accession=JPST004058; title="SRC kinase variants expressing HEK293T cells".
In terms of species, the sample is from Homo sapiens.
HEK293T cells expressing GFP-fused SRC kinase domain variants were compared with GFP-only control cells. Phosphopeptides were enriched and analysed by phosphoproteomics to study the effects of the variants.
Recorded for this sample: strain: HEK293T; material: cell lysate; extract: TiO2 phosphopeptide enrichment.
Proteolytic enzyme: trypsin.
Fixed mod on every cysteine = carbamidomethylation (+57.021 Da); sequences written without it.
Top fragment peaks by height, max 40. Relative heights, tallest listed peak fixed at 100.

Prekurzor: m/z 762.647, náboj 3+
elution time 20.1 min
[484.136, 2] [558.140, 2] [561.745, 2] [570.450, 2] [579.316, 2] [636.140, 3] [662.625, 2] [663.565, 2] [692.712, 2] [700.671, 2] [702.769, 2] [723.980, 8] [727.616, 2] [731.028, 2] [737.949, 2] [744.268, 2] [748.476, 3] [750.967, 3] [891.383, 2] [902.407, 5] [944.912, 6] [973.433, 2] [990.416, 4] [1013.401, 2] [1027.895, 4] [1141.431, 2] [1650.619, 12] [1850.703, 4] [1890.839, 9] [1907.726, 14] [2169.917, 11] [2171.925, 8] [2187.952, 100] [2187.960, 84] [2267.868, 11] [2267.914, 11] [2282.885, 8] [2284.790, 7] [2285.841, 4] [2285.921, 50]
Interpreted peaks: 902.407 y17(2+), 1890.839 y18 +S, 2285.921 p
ID: S(ph)PMSTNSSVHTGSDVEQDAEK, 50%
Measured neutral mass: 2284.919 Da